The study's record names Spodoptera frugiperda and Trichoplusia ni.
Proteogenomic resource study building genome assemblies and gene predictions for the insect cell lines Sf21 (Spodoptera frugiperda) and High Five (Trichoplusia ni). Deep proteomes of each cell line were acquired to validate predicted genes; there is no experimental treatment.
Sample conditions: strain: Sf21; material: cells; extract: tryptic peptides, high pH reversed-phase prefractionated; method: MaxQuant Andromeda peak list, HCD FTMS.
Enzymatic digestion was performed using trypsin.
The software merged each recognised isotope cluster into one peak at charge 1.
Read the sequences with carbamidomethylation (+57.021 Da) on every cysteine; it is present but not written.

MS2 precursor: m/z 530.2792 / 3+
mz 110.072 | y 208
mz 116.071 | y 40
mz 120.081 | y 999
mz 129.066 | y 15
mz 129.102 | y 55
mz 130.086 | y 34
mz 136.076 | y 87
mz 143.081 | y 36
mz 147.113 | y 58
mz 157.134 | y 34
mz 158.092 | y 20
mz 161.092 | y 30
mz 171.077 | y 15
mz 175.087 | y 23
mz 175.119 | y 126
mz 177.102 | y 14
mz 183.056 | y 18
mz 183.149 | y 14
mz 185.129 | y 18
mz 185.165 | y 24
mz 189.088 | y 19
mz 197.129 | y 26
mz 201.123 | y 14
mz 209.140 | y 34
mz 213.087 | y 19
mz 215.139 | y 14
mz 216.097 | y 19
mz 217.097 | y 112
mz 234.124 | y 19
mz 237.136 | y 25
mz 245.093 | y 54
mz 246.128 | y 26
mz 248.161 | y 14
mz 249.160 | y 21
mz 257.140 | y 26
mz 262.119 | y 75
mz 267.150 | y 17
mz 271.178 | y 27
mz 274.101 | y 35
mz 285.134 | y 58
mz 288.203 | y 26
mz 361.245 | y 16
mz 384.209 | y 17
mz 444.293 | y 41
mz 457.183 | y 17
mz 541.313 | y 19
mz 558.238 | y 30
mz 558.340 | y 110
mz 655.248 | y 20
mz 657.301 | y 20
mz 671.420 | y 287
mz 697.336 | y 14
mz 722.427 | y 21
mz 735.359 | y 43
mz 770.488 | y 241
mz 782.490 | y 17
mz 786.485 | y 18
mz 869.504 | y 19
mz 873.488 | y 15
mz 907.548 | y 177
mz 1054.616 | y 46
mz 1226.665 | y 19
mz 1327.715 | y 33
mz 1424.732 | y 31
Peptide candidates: {"FNTGDFHVINGVLR": "very strong, 99%"}
Mods: none
Chemical formula: C72H109N21O20
Theoretical neutral mass: 1587.8158 Da
Bond coverage: 10 of 13
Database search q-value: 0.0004
Precursor neutral mass: 1587.816 Da
Peak identities:
mz 110.072 | y 208 | id imm. H
mz 116.071 | y 40 | id ?
mz 120.081 | y 999 | id imm. F
mz 129.066 | y 15 | id ?
mz 129.102 | y 55 | id ?
mz 130.086 | y 34 | id ?
mz 136.076 | y 87 | id ?
mz 143.081 | y 36 | id ?
mz 147.113 | y 58 | id ?
mz 157.134 | y 34 | id ?
mz 158.092 | y 20 | id y1-NH3
mz 161.092 | y 30 | id ?
mz 171.077 | y 15 | id ?
mz 175.087 | y 23 | id ?
mz 175.119 | y 126 | id y1
mz 177.102 | y 14 | id ?
mz 183.056 | y 18 | id ?
mz 183.149 | y 14 | id ?
mz 185.129 | y 18 | id ?
mz 185.165 | y 24 | id ?
mz 189.088 | y 19 | id ?
mz 197.129 | y 26 | id ?
mz 201.123 | y 14 | id ?
mz 209.140 | y 34 | id internal HV-CO
mz 213.087 | y 19 | id ?
mz 215.139 | y 14 | id ?
mz 216.097 | y 19 | id internal NT
mz 217.097 | y 112 | id ?
mz 234.124 | y 19 | id a2
mz 237.136 | y 25 | id internal HV
mz 245.093 | y 54 | id b2-NH3
mz 246.128 | y 26 | id ?
mz 248.161 | y 14 | id ?
mz 249.160 | y 21 | id ?
mz 257.140 | y 26 | id internal FH-CO
mz 262.119 | y 75 | id b2
mz 267.150 | y 17 | id ?
mz 271.178 | y 27 | id y2-NH3
mz 274.101 | y 35 | id internal TGD
mz 285.134 | y 58 | id internal FH
mz 288.203 | y 26 | id y2
mz 361.245 | y 16 | id ?
mz 384.209 | y 17 | id ?
mz 444.293 | y 41 | id y4
mz 457.183 | y 17 | id internal GDFH
mz 541.313 | y 19 | id y5-NH3
mz 558.238 | y 30 | id ?
mz 558.340 | y 110 | id y5
mz 655.248 | y 20 | id ?
mz 657.301 | y 20 | id ?
mz 671.420 | y 287 | id y6
mz 697.336 | y 14 | id ?
mz 722.427 | y 21 | id ?
mz 735.359 | y 43 | id ?
mz 770.488 | y 241 | id y7
mz 782.490 | y 17 | id ?
mz 786.485 | y 18 | id ?
mz 869.504 | y 19 | id ?
mz 873.488 | y 15 | id ?
mz 907.548 | y 177 | id y8
mz 1054.616 | y 46 | id y9
mz 1226.665 | y 19 | id y11
mz 1327.715 | y 33 | id y12
mz 1424.732 | y 31 | id y13-NH3